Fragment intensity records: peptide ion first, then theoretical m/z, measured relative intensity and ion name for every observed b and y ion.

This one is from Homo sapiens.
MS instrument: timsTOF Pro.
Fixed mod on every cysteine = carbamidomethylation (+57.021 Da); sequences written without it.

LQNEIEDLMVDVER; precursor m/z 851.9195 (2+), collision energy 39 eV
356.193 520 b3
403.230 126 y3
485.235 592 b4
518.257 539 y4
598.320 999 b5
617.325 209 y5
727.362 329 b6
748.366 616 y6
842.389 479 b7
861.450 532 y7
976.477 407 y8
1105.519 180 y9
1185.582 54 b10
1218.604 718 y10
1347.646 311 y11
1461.689 227 y12

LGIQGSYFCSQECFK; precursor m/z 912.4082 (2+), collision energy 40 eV
412.255 873 b4
454.212 999 y3
469.277 569 b5
556.309 457 b6
583.254 66 y4
711.313 648 y5
719.372 602 b7
798.345 628 y6
866.441 450 b8
958.376 576 y7
1026.471 681 b9
1105.444 238 y8
1268.507 423 y9
1355.539 73 y10
1412.561 576 y11

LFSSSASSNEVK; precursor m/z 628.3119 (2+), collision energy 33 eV
576.299 866 y5
663.331 774 y6
734.368 575 y7
821.400 758 y8
908.432 999 y9
995.464 791 y10

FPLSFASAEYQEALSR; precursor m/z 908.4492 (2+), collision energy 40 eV
262.151 625 y2
358.213 641 b3
445.245 520 b4
446.272 309 y4
575.315 755 y5
592.313 528 b5
663.350 593 b6
703.373 512 y6
750.382 601 b7
821.419 569 b8
866.437 430 y7
950.462 999 b9
995.479 398 y8
1153.548 422 y10
1224.585 479 y11
1458.686 503 y13
1554.747 658 b14

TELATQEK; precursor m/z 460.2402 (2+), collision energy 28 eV
276.155 433 y2
344.182 790 b3
404.214 404 y3
415.219 423 b4
505.262 404 y4
576.299 690 y5
689.383 999 y6
818.425 495 y7

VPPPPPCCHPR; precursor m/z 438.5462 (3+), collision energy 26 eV
272.172 999 y2
409.231 569 y3
413.676 319 y6(2+)
462.202 626 y7(2+)
510.729 442 y8(2+)
559.255 352 y9(2+)
569.261 487 y4
570.260 254 b10(2+)
729.292 221 y5
826.345 442 y6
923.397 741 y7
1020.450 549 y8

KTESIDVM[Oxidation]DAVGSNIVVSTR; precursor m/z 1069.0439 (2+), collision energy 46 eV
559.309 999 b5
674.336 888 b6
773.404 621 b7
875.495 766 y8
932.516 377 y9
1035.466 522 b9
1364.684 843 y13

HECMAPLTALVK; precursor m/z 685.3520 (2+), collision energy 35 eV
267.109 706 b2
359.265 999 y3
427.139 634 b3
531.350 626 y5
558.180 793 b4
629.217 611 b5
741.487 666 y7
812.524 460 y8
839.354 571 b7
943.565 373 y9
1011.439 87 b9
1103.595 729 y10
1124.523 254 b10
1232.638 539 y11

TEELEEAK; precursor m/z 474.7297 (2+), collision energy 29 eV
231.098 689 b2
347.193 747 y3
476.235 223 y4
589.319 882 y5
718.362 611 y6
847.404 999 y7

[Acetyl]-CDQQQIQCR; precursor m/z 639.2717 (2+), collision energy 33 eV
318.075 529 b2
335.150 803 y2
446.134 166 b3
463.208 500 y3
574.193 529 b4
576.292 606 y4
702.251 488 b5
704.351 999 y5
815.335 600 b6
832.409 636 y6
960.468 315 y7
1075.495 321 y8